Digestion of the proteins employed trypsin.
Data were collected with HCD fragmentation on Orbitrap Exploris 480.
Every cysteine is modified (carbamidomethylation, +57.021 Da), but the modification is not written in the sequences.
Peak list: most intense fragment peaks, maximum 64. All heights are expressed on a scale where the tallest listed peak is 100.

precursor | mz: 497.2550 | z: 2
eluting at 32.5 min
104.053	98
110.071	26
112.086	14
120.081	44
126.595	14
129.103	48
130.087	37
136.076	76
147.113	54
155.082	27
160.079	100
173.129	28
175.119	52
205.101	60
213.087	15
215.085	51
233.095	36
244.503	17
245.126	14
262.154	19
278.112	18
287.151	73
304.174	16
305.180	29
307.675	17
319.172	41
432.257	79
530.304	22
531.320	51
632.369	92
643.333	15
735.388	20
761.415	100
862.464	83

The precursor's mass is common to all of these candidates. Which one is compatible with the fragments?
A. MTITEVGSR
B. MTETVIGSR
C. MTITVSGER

Pick B, MTETVIGSR. Matched b and y ions per candidate: 6 for A, 9 for B and 4 for C.

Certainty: 0.99
Fragment ions:
104.053	immonium M
112.086	immonium R-NH3
175.119	y1
205.101	a2
215.085	b2-H2O
233.095	b2
245.126	y2-NH3
262.154	y2
319.172	y3
432.257	y4
531.320	y5
632.369	y6
761.415	y7
862.464	y8